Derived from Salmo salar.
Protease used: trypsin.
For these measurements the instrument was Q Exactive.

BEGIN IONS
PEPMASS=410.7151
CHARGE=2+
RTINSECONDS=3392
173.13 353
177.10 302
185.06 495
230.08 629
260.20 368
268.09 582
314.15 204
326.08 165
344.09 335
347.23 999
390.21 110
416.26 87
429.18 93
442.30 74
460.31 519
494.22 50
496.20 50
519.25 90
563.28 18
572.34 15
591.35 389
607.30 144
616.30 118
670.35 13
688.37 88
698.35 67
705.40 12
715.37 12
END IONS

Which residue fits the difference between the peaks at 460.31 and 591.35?
Gap 131.04: methionine (M), residue mass 131.04.

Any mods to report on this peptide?
No modifications to list.

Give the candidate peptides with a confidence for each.
1) DNMLSLK (prob. 99%)

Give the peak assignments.
230.08 -> b2; 260.20 -> y2; 344.09 -> b3-17; 347.23 -> y3; 442.30 -> y4-18; 460.31 -> y4; 591.35 -> y5; 688.37 -> y6-17; 705.40 -> y6

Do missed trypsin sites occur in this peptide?
None present.

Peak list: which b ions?
b2.

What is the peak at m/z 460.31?
The identity of the m/z 460.31 peak is y4: the last 4 residues (LSLK), charge 1+.